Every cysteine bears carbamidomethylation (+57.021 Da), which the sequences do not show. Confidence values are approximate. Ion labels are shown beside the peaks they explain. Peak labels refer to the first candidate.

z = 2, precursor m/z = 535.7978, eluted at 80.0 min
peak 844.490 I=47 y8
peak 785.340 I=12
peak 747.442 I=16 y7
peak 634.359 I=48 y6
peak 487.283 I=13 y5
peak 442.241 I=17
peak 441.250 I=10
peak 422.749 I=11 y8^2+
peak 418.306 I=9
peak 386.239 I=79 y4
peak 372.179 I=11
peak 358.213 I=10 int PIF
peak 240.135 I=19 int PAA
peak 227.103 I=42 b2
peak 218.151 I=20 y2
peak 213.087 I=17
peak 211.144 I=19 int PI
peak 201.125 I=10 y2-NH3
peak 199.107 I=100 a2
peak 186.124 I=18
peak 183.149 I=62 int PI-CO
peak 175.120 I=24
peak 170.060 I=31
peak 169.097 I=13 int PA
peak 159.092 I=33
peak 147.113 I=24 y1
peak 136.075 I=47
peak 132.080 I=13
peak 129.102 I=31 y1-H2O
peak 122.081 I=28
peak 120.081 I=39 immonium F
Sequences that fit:
1. PEPIFTPAAK 0.99
PTMs: none
Calculated monoisotopic mass: 1069.5808 Da
Precursor error: +0.2 ppm
Share of listed intensity explained: 69%
Bonds covered: 7 of 9
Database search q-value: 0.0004
Organism: Cupriavidus metallidurans
Precursor neutral mass: 1069.581 Da
Residues whose order the peaks leave open: P1-E2, P7-A8

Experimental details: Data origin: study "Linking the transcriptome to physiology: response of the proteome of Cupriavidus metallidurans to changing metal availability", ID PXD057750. The sample was taken from Cupriavidus metallidurans CH34. Sample conditions: medium: Tris-buffered mineral salt medium with sodium gluconate. Digestion of the proteins employed trypsin. Measured on Orbitrap Exploris 480 (HCD).